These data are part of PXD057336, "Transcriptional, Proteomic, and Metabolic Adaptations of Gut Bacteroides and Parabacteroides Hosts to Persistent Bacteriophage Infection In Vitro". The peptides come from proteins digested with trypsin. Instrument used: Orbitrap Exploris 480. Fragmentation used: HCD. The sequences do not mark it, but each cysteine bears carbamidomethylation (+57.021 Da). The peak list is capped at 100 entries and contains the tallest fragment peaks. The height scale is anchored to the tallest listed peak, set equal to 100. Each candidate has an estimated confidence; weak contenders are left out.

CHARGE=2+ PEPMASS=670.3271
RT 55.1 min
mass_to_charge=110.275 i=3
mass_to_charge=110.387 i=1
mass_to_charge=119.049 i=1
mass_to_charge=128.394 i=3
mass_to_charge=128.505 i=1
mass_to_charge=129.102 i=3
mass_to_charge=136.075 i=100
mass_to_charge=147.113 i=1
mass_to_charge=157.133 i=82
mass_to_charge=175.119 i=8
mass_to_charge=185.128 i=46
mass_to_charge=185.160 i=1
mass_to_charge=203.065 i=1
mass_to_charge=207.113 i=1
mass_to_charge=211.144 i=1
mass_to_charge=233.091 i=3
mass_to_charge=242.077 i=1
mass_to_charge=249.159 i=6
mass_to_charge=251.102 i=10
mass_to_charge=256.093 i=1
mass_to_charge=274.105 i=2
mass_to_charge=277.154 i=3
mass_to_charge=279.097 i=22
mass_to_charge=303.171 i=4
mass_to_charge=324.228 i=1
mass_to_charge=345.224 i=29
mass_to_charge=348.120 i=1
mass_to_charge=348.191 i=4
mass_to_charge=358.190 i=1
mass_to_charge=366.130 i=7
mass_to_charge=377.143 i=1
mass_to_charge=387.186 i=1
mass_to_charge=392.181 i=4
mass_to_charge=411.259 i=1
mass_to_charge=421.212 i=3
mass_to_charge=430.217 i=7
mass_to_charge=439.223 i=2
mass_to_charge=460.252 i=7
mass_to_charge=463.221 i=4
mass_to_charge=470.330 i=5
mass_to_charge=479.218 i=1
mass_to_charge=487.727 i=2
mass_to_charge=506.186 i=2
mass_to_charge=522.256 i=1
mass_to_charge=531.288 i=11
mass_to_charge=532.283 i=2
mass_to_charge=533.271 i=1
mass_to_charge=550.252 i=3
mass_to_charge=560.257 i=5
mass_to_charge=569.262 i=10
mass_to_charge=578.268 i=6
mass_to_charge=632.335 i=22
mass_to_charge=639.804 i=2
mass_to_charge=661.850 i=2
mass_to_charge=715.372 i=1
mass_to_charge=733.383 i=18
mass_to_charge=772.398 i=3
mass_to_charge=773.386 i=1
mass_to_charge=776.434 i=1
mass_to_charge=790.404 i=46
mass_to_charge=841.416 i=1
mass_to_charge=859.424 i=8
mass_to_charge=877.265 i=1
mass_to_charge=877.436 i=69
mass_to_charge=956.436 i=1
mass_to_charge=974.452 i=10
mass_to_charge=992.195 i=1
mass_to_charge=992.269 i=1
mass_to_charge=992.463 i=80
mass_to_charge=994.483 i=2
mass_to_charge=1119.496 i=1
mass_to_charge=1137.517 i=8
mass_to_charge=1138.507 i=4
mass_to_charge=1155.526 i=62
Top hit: ALYDSGTTADGLR 0.99
Share of listed intensity explained: 91% | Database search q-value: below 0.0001 | Precursor neutral mass: 1338.640 Da | Order not shown by the fragments: A1-L2, G11-L12
Peak labels: 175.12 y1, 345.22 y3, 460.25 y4, 531.29 y5, 632.34 y6, 733.38 y7, 790.40 y8, 877.44 y9, 439.22 y9^2+, 992.46 y10, 1155.53 y11, 578.27 y11^2+, 185.13 b2, 348.19 b3, 463.22 b4, 550.25 b5, 715.37 y7-H2O, 358.19 y7-H2O^2+, 772.40 y8-H2O, 773.39 y8-NH3, 859.42 y9-H2O, 430.22 y9-H2O^2+, 974.45 y10-H2O, 487.73 y10-H2O^2+, 1137.52 y11-H2O, 1138.51 y11-NH3, 569.26 y11-H2O^2+, 157.13 a2, 522.26 a5, 203.07 int. DS, 249.16 int. LY-CO, 251.10 int. YD-CO, 277.15 int. LY, 279.10 int. YD, 348.12 int. YDS-H2O, 366.13 int. YDS, 392.18 int. LYD, 136.08 imm Y